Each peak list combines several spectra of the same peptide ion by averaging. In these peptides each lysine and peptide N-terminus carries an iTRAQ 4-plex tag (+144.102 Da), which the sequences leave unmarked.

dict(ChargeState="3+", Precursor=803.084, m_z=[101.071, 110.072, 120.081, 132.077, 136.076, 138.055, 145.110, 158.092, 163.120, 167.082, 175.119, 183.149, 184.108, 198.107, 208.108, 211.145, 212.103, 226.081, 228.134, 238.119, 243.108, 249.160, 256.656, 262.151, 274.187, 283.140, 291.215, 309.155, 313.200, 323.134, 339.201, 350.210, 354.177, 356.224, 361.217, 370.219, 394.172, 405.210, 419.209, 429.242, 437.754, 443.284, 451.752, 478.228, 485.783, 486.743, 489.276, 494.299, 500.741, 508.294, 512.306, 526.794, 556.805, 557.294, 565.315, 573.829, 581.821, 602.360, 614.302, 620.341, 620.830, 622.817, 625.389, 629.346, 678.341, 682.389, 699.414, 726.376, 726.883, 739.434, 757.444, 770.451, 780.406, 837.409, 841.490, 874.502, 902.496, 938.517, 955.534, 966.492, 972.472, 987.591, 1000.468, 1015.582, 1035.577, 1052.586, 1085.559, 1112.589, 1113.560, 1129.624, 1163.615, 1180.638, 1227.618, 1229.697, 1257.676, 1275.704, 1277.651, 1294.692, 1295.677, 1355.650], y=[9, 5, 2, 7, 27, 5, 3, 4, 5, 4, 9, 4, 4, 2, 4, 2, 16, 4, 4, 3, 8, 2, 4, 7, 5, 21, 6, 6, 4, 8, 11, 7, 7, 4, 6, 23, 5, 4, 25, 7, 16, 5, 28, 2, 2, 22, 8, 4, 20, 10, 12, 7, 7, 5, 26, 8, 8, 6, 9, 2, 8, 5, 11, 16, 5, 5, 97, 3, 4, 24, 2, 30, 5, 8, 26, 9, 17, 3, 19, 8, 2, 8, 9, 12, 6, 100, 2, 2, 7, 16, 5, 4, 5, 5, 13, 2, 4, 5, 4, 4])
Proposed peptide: RAAS(+79.97)LNYLNQPNAAPLQVSR
Confidence in the match: very high
Modified residues: phosphorylation on S4 | Chemical formula: C98[13C]3H168N32[15N]O33P | Calculated monoisotopic mass: 2406.2291 Da | Stretches of unproven order: R1-A3, S4-N6
Assignments:
  175.12 y1
  262.15 y2
  361.22 y3
  489.28 y4
  602.36 y5
  699.41 y6
  350.21 y6^2
  770.45 y7
  841.49 y8
  955.53 y9
  1052.59 y10
  526.79 y10^2
  1180.64 y11
  1294.69 y12
  443.28 b3
  837.41 b6
  419.21 b6^2
  1000.47 b7
  500.74 b7^2
  1113.56 b8
  1227.62 b9
  614.30 b9^2
  1355.65 b10
  678.34 b10^2
  158.09 y1-17
  682.39 y6-17
  938.52 y9-17
  1163.62 y11-17
  581.82 y11-18^2
  1277.65 y12-17
  512.31 b4-98
  256.66 b4-98^2
  625.39 b5-98
  313.20 b5-98^2
  739.43 b6-98
  370.22 b6-98^2
  902.50 b7-98
  451.75 b7-98^2
  1015.58 b8-98
  508.29 b8-98^2
  1129.62 b9-98
  565.32 b9-98^2
  1257.68 b10-98
  629.35 b10-98^2
  972.47 a7
  1085.56 a8
  183.15 PL-28 internal
  184.11 PN-28 internal
  211.15 PL internal
  212.10 PN internal
  228.13 LN internal
  243.11 NQ internal
  283.14 PNA internal
  339.20 PLQ internal
  354.18 PNAA internal
  101.07 imm Q
  136.08 imm Y
  145.11 whole tag
  1295.68 y12 13C

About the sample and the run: Sample origin: Mus musculus. Fragmentation type: HCD.